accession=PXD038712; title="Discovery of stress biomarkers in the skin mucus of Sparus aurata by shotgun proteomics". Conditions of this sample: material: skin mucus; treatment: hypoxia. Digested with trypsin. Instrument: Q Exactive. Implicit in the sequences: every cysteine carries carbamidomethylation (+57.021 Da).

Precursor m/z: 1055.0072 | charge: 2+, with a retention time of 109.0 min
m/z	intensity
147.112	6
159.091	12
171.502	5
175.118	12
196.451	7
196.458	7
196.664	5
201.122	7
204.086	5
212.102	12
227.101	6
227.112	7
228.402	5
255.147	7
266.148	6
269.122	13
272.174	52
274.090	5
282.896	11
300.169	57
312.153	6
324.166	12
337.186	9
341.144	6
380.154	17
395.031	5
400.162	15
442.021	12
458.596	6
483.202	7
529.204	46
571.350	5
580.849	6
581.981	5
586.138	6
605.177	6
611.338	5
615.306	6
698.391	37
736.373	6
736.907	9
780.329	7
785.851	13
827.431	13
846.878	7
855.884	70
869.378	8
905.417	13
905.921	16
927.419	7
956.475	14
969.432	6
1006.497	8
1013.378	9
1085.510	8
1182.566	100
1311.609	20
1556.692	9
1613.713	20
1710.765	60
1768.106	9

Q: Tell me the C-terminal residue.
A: It is arginine (R).

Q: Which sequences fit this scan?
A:
  WIVPGGGMEPEEEPNVAAAR (prob. 0.99)

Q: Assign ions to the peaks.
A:
- imm. W, 159.091
- y1, 175.118
- int(PN), 212.102
- int(EP), 227.101
- int(PGGG), 269.122
- a2, 272.174
- b2, 300.169
- int(EPN), 341.144
- int(PGGGM), 400.162
- int(PGGGME), 529.204
- y7, 698.391
- y8, 827.431
- y17-18^2, 846.878
- y17^2, 855.884
- y18^2, 905.417
- y18^2 iso1, 905.921
- y9, 956.475
- y10, 1085.510
- y11, 1182.566
- y12, 1311.609
- y15, 1556.692
- y16, 1613.713
- y17, 1710.765

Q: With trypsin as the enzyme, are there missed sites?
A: No missed sites.

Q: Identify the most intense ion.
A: The signal at m/z 1182.566 corresponds to y11, namely the last 11 residues (PEEEPNVAAAR), charge 1+.